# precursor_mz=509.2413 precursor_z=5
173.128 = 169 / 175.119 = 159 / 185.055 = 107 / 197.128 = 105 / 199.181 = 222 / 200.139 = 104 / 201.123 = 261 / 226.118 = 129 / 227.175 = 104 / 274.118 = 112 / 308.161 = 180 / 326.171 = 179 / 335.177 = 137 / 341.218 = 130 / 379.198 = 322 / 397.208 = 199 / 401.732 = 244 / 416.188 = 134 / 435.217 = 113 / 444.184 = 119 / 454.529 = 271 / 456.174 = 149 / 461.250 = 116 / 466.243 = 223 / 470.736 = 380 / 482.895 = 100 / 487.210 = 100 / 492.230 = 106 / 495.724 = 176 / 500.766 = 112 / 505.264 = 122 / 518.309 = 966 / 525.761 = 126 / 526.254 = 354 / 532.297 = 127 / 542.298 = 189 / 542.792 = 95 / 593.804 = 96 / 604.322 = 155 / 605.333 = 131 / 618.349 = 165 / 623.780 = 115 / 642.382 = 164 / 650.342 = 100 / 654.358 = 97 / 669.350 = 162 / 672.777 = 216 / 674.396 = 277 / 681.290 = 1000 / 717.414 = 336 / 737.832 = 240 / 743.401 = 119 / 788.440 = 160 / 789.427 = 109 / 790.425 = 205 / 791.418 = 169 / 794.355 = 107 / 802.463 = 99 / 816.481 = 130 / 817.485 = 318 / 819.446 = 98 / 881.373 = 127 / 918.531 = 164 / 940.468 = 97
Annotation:
| m/z | ion |
|---|---|
| 461.250 | y3 |
| 532.297 | y4 |
| 669.350 | y5 |
| 335.177 | y5++ |
| 435.217 | y7++ |
| 940.468 | y8 |
| 470.736 | y8++ |
| 881.373 | b7 |
| 623.780 | b10++ |
| 416.188 | b10+++ |
| 681.290 | b11++ |
| 454.529 | b11+++ |
| 737.832 | b12++ |
| 492.230 | b12+++ |
| 525.761 | y9-H2O++ |
| 526.254 | y9-NH3++ |
| 672.777 | b11-NH3++ |
Best candidate: HKEENNEHLDDLQAAEHAWQK, probability 90%
Modified residues: none; Formula: C108H160N34O38; Theoretical neutral mass: 2541.1633 Da; Intensity explained: 32%; Bond coverage: 9 of 20; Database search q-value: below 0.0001; From protein: Ubiquitin carboxyl-terminal hydrolase 8 (Usp8, Q80U87); Observed mass: 2541.170 Da; Residues the ladder does not order: H1-E7, H8-D10, A15-E16, W19-K21

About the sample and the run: Taxon: Mus musculus. The sample: strain: C57; material: sensorimotor cortex homogenate; treatment: alpha-synuclein preformed fibrils; time: 3 months post-injection; extract: phosphopeptide enrichment (PolyMAC). The protein sample was treated with trypsin for digestion. Instrument: Orbitrap Fusion Lumos, HCD.